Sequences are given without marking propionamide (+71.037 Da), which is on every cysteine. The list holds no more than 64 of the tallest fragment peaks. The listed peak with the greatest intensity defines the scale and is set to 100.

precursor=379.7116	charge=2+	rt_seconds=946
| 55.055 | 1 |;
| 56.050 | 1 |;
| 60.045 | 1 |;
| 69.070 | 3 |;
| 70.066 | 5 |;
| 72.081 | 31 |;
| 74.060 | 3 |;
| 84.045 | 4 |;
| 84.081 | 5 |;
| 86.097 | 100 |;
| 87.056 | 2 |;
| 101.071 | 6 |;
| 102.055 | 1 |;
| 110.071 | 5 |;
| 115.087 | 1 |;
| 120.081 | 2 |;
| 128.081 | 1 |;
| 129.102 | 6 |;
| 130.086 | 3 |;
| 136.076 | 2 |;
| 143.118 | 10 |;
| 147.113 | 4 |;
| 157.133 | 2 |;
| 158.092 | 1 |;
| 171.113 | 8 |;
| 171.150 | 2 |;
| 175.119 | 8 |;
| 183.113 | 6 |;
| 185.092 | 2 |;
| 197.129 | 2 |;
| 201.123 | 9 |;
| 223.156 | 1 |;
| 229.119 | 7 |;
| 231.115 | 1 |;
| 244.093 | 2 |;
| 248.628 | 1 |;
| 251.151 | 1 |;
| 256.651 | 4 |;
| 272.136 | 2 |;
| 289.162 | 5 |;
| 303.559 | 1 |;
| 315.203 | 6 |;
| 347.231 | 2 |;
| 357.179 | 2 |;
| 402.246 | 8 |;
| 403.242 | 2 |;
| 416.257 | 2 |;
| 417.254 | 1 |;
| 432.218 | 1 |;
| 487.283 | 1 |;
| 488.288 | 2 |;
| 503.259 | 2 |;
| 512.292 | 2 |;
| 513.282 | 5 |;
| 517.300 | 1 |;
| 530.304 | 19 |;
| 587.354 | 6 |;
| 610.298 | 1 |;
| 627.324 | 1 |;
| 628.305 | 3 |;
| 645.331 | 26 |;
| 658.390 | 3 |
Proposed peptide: LDGALNR, probability 0.95
PTMs: none; Molecular formula: C31H55N11O11; Cleavages seen: 5 of 6; Observed mass: 757.409 Da
Interpreted peaks: 175.119 = y1 | 289.162 = y2 | 402.246 = y3 | 530.304 = y5 | 645.331 = y6 | 229.119 = b2 | 357.179 = b4 | 158.092 = y1-NH3 | 272.136 = y2-NH3 | 513.282 = y5-NH3 | 627.324 = y6-H2O | 628.305 = y6-NH3 | 201.123 = a2 | 244.093 = int DGA | 86.097 = Imm-L/I | 87.056 = Imm-N

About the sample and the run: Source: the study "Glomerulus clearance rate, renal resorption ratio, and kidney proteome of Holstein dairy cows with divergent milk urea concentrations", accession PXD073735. Taxon: Bos taurus. Experimental condition: strain: German Holstein; material: kidney cortex and medulla; medium: total mixed ration, 15% crude protein. Protease for the digest: trypsin. These spectra were measured on Q Exactive HF.